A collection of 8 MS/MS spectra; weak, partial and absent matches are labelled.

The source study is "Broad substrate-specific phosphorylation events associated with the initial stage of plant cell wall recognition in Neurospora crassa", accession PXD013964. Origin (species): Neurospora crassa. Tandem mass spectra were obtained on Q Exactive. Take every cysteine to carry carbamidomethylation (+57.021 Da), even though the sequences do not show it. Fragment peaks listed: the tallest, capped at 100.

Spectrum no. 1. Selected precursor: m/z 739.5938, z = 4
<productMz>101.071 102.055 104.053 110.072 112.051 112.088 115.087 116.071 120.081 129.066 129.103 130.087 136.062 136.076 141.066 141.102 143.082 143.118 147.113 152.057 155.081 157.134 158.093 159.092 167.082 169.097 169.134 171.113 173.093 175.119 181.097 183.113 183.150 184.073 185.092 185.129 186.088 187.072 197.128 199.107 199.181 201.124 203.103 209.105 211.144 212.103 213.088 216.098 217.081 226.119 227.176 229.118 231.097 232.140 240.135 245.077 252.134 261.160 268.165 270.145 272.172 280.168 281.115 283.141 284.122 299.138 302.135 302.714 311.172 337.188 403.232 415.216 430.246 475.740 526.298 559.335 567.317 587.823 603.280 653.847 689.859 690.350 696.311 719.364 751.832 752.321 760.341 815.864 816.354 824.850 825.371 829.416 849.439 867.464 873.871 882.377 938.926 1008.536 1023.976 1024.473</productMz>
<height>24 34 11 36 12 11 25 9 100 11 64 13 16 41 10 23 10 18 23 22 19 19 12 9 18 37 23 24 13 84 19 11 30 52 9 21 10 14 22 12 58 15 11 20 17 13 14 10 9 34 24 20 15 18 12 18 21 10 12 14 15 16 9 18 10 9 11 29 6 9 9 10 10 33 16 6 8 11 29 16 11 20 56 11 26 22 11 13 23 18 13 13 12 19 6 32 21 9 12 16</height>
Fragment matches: 175.119 is y1, 403.232 is y3, 559.335 is y4, 280.168 is y4^2+, 475.740 is y7^2+, 227.176 is b2, 867.464 is b9, 158.093 is y1-NH3, 603.280 is y10-H3PO4^2+, 696.311 is y12-H3PO4^2+, 760.341 is y13-H3PO4^2+, 882.377 is y15-H3PO4^2+, 938.926 is y16-H3PO4^2+, 1023.976 is y18-H3PO4^2+, 567.317 is b6-H2O, 849.439 is b9-H2O, 199.181 is a2, 226.119 is int AGP, 283.141 is int GPQ, 284.122 is int TEA-H2O, 302.135 is int TEA, 415.216 is int LTEA, 101.071 is Q immonium, 102.055 is E immonium, 112.088 is R-NH3 immonium, 120.081 is F immonium, 1024.473 is y18-H3PO4^2+ isotope
Best hit: LLTEAGPQGLLDEQGEAS[Phospho]DFEDRIDR picked at isotope +1 (high, 99%)
Modified residues: phosphorylation on S18
Calculated monoisotopic mass: 2953.3342 Da
Intensity explained: 36%
Measured neutral mass: 2954.346 Da (M+1 peak)

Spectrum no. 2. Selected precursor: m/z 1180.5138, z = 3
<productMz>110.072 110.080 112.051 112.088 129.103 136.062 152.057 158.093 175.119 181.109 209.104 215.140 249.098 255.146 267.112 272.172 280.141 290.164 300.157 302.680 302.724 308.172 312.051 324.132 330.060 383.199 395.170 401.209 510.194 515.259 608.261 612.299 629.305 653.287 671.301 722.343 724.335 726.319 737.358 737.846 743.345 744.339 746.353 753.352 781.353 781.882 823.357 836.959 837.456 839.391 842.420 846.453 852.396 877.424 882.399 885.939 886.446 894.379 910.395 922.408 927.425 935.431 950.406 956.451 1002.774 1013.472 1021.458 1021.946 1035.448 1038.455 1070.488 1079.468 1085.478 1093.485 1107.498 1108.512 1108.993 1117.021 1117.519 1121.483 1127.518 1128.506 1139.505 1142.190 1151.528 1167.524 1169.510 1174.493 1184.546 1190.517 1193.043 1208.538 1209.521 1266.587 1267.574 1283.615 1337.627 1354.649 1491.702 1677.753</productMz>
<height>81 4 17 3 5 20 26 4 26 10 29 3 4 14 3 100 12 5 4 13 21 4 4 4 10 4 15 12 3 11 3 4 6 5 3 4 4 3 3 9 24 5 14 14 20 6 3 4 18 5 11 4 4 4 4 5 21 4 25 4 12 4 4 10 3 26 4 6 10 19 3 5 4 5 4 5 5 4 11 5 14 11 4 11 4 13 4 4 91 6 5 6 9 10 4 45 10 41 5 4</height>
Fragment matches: 175.119 is y1, 272.172 is y2, 515.259 is y4, 629.305 is y5, 743.345 is y6, 842.420 is y7, 956.451 is y8, 1013.472 is y9, 1127.518 is y10, 1184.546 is y11, 1283.615 is y12, 1354.649 is y13, 1491.702 is y14, 746.353 is y14^2+, 781.882 is y15^2+, 1677.753 is y16, 839.391 is y16^2+, 1117.021 is y21^2+, 300.157 is b3, 401.209 is b4, 781.353 is b7, 910.395 is b8, 1038.455 is b9, 1139.505 is b10, 158.093 is y1-NH3, 255.146 is y2-NH3, 726.319 is y6-NH3, 1167.524 is y11-NH3, 1266.587 is y12-NH3, 1337.627 is y13-NH3, 737.358 is y14-H2O^2+, 737.846 is y14-NH3^2+, 1108.512 is y21-NH3^2+, 1151.528 is y22-H3PO4^2+, 383.199 is b4-H2O, 1121.483 is b10-H2O, 1208.538 is b11-H3PO4, 653.287 is b12-H3PO4^2+, 882.399 is b16-H3PO4^2+, 1079.468 is b20-H3PO4^2+, 753.352 is a7, 1174.493 is parent-NH3^3+, 181.109 is int AH-CO, 209.104 is int AH, 215.140 is int IT, 249.098 is int HE-H2O, 267.112 is int HE, 280.141 is int AHA, 308.172 is int HAV, 324.132 is int DAH, 395.170 is int QHE, 510.194 is int DQHE, 671.301 is int PTELDD, 110.072 is H immonium, 112.088 is R-NH3 immonium, 744.339 is y6 isotope, 1117.519 is y21^2+ isotope, 1128.506 is y10 isotope, 1267.574 is y12-NH3 isotope
Best hit: ADITDQHEQTS[Phospho]PTELDDAHAVGNGNVNNNEPR picked at isotope +1 (fairly high, 95%)
Modified residues: phosphorylation on S11
Calculated monoisotopic mass: 3537.5030 Da
Intensity explained: 74%
Measured neutral mass: 3538.520 Da (M+1 peak)

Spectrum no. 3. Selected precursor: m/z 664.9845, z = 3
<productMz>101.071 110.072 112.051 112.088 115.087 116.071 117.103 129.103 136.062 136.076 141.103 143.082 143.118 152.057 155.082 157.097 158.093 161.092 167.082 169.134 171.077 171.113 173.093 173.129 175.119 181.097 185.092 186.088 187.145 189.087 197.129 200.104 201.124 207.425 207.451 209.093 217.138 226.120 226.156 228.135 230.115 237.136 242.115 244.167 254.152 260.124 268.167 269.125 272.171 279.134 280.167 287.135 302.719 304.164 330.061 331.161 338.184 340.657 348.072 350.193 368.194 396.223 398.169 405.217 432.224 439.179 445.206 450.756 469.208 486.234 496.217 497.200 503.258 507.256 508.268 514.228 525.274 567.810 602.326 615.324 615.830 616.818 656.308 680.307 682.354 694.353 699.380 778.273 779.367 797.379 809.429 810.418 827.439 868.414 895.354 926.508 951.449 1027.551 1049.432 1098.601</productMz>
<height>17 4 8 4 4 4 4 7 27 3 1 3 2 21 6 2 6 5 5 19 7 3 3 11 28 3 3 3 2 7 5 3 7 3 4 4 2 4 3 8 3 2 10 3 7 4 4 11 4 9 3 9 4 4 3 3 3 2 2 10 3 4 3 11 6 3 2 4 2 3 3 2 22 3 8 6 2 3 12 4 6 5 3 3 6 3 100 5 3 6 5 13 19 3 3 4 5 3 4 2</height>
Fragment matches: 175.119 is y1, 304.164 is y2, 432.224 is y3, 503.258 is y4, 602.326 is y5, 699.380 is y6, 350.193 is y6^2+, 827.439 is y7, 926.508 is y8, 1027.551 is y9, 1098.601 is y10, 189.087 is b2, 260.124 is b3, 331.161 is b4, 445.206 is b5, 895.354 is b9, 158.093 is y1-NH3, 287.135 is y2-NH3, 486.234 is y4-NH3, 682.354 is y6-NH3, 809.429 is y7-H2O, 810.418 is y7-NH3, 405.217 is y7-H2O^2+, 171.077 is b2-H2O, 242.115 is b3-H2O, 514.228 is b6-H3PO4, 778.273 is b8-H2O, 797.379 is b9-H3PO4, 868.414 is b10-H3PO4, 1049.432 is b11-H2O, 161.092 is a2, 115.087 is int AA-CO, 143.082 is int AA, 143.118 is int VA-CO, 155.082 is int AT-H2O, 157.097 is int PS-CO, 167.082 is int PS-H2O, 169.134 is int PV-CO, 171.113 is int VA, 173.093 is int AT, 173.129 is int TV-CO, 185.092 is int PS, 186.088 is int AN, 197.129 is int PV, 200.104 is int AQ, 201.124 is int TV, 226.120 is int QP, 228.135 is int VQ, 230.115 is int SAA, 268.167 is int PVA, 396.223 is int QPVA, 525.274 is int PVAQE, 101.071 is Q immonium, 112.088 is R-NH3 immonium
Best hit: TSAANS[Phospho]PSVATVQPVAQER (fairly high, 95%)
Modified residues: phosphorylation on S6
Calculated monoisotopic mass: 1991.9313 Da
Intensity explained: 67%
Measured neutral mass: 1991.932 Da

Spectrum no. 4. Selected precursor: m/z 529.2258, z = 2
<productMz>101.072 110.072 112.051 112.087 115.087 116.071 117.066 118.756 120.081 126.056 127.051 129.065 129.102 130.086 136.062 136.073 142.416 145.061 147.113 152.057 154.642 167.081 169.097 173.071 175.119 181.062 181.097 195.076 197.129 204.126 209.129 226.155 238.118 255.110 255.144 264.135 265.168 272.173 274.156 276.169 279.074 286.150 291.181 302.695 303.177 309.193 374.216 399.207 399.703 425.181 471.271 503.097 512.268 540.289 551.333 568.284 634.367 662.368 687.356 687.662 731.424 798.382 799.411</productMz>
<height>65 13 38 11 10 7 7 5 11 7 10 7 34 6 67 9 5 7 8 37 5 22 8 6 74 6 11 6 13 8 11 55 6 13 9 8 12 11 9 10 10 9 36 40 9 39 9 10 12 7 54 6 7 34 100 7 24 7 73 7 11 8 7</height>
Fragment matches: 175.119 is y1, 303.177 is y2, 374.216 is y3, 471.271 is y4, 145.061 is b2, 286.150 is y2-NH3, 540.289 is y5-H3PO4, 687.356 is y6-H3PO4, 127.051 is b2-H2O, 255.110 is b3-H2O, 117.066 is a2, 101.072 is Q immonium, 112.087 is R-NH3 immonium, 120.081 is F immonium
Best hit: GSQFS[Phospho]PAQR (high, 99%)
Modified residues: phosphorylation on S5
Calculated monoisotopic mass: 1056.4390 Da
Intensity explained: 32%
Measured neutral mass: 1056.437 Da

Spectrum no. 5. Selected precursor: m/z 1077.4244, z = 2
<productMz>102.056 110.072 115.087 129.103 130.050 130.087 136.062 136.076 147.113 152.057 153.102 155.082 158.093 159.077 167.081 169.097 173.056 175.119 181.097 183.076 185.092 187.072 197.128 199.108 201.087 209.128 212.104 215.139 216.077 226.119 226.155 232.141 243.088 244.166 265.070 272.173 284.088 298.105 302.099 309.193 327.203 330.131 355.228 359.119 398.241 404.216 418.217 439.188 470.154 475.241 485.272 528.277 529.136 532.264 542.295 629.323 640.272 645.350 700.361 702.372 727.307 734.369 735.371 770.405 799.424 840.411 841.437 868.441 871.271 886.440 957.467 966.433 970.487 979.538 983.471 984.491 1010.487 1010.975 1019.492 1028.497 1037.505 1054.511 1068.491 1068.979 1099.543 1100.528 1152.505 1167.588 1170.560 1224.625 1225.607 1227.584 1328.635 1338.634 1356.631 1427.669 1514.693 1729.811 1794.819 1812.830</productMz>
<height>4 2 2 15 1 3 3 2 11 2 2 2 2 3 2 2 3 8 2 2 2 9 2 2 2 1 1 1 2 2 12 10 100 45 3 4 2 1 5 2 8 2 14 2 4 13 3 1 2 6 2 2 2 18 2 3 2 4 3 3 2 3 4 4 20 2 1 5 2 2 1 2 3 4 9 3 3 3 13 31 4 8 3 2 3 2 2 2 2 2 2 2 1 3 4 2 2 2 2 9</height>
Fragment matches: 175.119 is y1, 232.141 is y2, 418.217 is y3, 475.241 is y4, 532.264 is y5, 645.350 is y6, 702.372 is y7, 799.424 is y8, 966.433 is y9, 173.056 is b2, 302.099 is b3, 359.119 is b4, 158.093 is y1-NH3, 868.441 is y9-H3PO4, 983.471 is y10-H3PO4, 1054.511 is y11-H3PO4, 1167.588 is y12-H3PO4, 1224.625 is y13-H3PO4, 284.088 is b3-H2O, 470.154 is b5-H2O, 871.271 is b10-H2O, 102.056 is E immonium
Best hit: DGEGEDDGGGLADS[Phospho]PGLGGWGR (high, 99%)
Modified residues: phosphorylation on S14
Calculated monoisotopic mass: 2152.8335 Da
Intensity explained: 22%
Measured neutral mass: 2152.834 Da

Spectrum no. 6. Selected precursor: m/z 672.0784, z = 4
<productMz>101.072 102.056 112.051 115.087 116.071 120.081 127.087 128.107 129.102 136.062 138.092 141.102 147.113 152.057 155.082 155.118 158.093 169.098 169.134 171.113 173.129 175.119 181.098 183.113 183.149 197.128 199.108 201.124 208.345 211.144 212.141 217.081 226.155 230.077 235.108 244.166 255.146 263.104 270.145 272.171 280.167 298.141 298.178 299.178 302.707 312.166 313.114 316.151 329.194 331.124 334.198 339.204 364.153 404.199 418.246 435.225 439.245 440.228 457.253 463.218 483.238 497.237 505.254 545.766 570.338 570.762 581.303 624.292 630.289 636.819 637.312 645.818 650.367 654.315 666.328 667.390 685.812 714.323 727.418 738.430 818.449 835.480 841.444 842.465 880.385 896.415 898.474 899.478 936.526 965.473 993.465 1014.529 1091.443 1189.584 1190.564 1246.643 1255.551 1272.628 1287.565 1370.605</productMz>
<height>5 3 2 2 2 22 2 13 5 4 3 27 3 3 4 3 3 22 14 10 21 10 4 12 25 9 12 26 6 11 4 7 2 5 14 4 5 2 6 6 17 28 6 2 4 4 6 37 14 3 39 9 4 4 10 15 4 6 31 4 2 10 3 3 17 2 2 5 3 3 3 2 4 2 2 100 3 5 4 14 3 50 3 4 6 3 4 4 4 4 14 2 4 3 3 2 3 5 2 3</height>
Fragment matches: 175.119 is y1, 272.171 is y2, 329.194 is y3, 457.253 is y4, 570.338 is y5, 667.390 is y6, 334.198 is y6^2+, 738.430 is y7, 835.480 is y8, 418.246 is y8^2+, 936.526 is y9, 201.124 is b2, 316.151 is b3, 463.218 is b4, 158.093 is y1-NH3, 255.146 is y2-NH3, 312.166 is y3-NH3, 439.245 is y4-H2O, 440.228 is y4-NH3, 650.367 is y6-NH3, 818.449 is y8-NH3, 899.478 is y17-H3PO4^2+, 1014.529 is y19-H3PO4^2+, 183.113 is b2-H2O, 298.141 is b3-H2O, 1255.551 is b11-H2O, 173.129 is a2, 435.225 is a4, 127.087 is int GP-CO, 141.102 is int PA-CO, 155.082 is int GP, 169.098 is int PA, 169.134 is int PV-CO, 171.113 is int PT-CO, 181.098 is int PT-H2O, 183.149 is int LP-CO, 197.128 is int PV, 199.108 is int PT, 211.144 is int LP, 217.081 is int TD, 235.108 is int DF-CO, 263.104 is int DF, 270.145 is int TPA, 280.167 is int PVT-H2O, 298.178 is int PVT, 339.204 is int PIQ, 364.153 is int TDF, 101.072 is Q immonium, 102.056 is E immonium, 120.081 is F immonium, 299.178 is int PVT isotope
Best hit: VTDFPTEDDRPS[Phospho]LPVTPAPIQGPR (fairly high, 90%) / VTDFPT[Phospho]EDDRPSLPVTPAPIQGPR (very low, 5%)
Positional isomers that this scan does not fully resolve.
Modified residues: phosphorylation on S12
Calculated monoisotopic mass: 2684.2847 Da
Intensity explained: 79%
Measured neutral mass: 2684.284 Da

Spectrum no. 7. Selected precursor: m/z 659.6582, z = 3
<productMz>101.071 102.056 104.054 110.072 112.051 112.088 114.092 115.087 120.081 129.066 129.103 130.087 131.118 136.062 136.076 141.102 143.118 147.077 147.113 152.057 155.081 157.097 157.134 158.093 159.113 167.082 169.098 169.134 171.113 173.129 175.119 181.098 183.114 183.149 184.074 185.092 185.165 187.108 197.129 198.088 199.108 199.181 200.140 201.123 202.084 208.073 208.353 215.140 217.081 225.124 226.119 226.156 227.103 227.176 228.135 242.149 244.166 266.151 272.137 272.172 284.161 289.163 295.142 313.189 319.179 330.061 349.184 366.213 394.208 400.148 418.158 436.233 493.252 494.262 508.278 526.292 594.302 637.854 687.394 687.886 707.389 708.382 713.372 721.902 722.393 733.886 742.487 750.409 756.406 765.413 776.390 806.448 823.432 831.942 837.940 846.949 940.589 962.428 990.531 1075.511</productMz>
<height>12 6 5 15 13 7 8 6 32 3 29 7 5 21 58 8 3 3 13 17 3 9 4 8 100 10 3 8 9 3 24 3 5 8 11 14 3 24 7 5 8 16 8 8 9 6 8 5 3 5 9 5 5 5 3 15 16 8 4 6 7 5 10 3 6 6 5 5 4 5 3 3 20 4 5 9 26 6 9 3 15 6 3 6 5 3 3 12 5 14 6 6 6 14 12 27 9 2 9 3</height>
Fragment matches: 175.119 is y1, 289.163 is y3, 436.233 is y4, 493.252 is y5, 594.302 is y6, 707.389 is y7, 806.448 is y8, 990.531 is y10, 637.854 is y12^2+, 687.394 is y13^2+, 187.108 is b2, 158.093 is y1-NH3, 272.137 is y3-NH3, 721.902 is y14-H3PO4^2+, 765.413 is y15-H3PO4^2+, 846.949 is y16-H3PO4^2+, 169.098 is b2-H2O, 722.393 is b14-H3PO4^2+, 159.113 is a2, 157.097 is int PS-CO, 167.082 is int PS-H2O, 185.092 is int PS, 197.129 is int LT-H2O, 215.140 is int LT, 226.119 is int QP, 266.151 is int PSV-H2O, 284.161 is int PSV, 101.071 is Q immonium, 112.088 is R-NH3 immonium, 120.081 is F immonium, 136.076 is Y immonium, 494.262 is y5 isotope, 687.886 is y13^2+ isotope, 708.382 is y7 isotope
Best hit: SVYSS[Phospho]VRQPSVLTGFGGR (fairly high, 85%) / SVYS[Phospho]SVRQPSVLTGFGGR (very low, 10%)
Positional isomers that this scan does not fully resolve.
Modified residues: phosphorylation on S5
Calculated monoisotopic mass: 1975.9517 Da
Intensity explained: 51%
Measured neutral mass: 1975.953 Da

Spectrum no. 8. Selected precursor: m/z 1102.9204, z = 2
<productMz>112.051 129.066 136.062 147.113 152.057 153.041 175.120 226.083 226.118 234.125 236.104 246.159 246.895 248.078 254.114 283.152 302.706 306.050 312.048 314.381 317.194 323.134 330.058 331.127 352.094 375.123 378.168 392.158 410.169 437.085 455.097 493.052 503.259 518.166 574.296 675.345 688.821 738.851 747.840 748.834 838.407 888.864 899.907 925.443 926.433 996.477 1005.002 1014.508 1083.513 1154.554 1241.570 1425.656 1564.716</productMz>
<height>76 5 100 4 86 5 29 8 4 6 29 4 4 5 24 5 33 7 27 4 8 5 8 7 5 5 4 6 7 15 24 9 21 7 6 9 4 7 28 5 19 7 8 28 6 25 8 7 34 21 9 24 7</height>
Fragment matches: 175.120 is y1, 246.159 is y2, 317.194 is y3, 503.259 is y5, 574.296 is y6, 675.345 is y7, 838.407 is y8, 925.443 is y9, 996.477 is y10, 1083.513 is y11, 1154.554 is y12, 1241.570 is y13, 1425.656 is y15, 888.864 is y18^2+, 747.840 is y16-H3PO4^2+, 331.127 is b4-H3PO4, 352.094 is int SS[Phospho]P, 926.433 is y9 isotope
Best hit: SSSS[Phospho]PSS[Phospho]PSSASASYTAGEAAR (low, 55%) / SS[Phospho]SSPSS[Phospho]PSSASASYTAGEAAR (very low, 10%) / SSS[Phospho]SPSS[Phospho]PSSASASYTAGEAAR (very low, 10%) / S[Phospho]SSSPSS[Phospho]PSSASASYTAGEAAR (very low, 10%)
Positional isomers that this scan does not fully resolve.
Measured neutral mass: 2203.826 Da